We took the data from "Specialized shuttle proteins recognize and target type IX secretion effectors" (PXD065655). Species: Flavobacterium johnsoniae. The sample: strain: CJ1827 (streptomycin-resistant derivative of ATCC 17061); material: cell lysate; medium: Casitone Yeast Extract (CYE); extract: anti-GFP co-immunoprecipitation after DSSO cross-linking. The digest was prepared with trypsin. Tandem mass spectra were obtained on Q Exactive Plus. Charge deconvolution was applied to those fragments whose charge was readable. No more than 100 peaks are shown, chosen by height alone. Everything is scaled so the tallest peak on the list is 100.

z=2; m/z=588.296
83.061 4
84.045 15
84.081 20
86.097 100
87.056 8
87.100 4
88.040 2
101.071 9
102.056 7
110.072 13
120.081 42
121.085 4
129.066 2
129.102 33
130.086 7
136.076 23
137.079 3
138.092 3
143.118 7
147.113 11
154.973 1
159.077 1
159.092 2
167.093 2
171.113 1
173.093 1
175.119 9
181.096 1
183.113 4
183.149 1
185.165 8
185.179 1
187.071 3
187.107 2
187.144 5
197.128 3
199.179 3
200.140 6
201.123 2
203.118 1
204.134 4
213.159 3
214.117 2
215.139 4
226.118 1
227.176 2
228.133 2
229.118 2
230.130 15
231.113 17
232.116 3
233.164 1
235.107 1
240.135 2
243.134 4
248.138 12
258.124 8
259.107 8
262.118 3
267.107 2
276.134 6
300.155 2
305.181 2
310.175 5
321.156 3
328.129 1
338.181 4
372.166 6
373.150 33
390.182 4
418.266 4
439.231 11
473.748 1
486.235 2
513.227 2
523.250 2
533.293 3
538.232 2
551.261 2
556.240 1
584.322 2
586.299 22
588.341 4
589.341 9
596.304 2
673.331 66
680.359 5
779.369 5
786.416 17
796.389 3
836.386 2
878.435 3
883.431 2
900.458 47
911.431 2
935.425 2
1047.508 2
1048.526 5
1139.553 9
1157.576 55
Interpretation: QFNLSFTYR, probability 0.99
Elemental formula: C55H78N14O15
Observed mass: 1174.577 Da
Explained peaks:
175.119,y1
338.181,y2
439.231,y3
586.299,y4
673.331,y5
786.416,y6
900.458,y7
276.134,b2
390.182,b3
321.156,y2-NH3
883.431,y7-NH3
258.124,b2-H2O
259.107,b2-NH3
372.166,b3-H2O
373.150,b3-NH3
486.235,b4-NH3
101.071,a1
248.138,a2
183.113,LS-H2O internal
200.140,NL-CO internal
201.123,LS internal
228.133,NL internal
235.107,SF internal
262.118,FN internal
84.045,imm Q-NH3
86.097,imm L/I
87.056,imm N
120.081,imm F
136.076,imm Y
87.100,imm L/I 13C
121.085,imm F 13C
137.079,imm Y 13C